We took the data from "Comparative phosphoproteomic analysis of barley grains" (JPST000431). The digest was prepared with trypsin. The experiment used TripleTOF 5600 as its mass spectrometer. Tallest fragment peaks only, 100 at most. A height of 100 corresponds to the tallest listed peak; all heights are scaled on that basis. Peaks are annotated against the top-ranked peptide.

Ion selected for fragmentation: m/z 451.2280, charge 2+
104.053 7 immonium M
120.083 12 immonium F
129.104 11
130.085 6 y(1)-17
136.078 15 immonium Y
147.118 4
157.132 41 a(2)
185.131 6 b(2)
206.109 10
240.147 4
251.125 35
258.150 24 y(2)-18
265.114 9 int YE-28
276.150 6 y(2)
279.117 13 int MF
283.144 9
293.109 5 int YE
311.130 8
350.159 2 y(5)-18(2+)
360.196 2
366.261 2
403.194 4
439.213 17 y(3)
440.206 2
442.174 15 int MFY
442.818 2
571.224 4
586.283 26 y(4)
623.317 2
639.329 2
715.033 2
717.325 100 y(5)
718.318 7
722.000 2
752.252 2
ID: AIMFYEK
Confidence in the match: very high
Monoisotopic mass: 900.4415 Da | Cleavages seen: 4 of 6 | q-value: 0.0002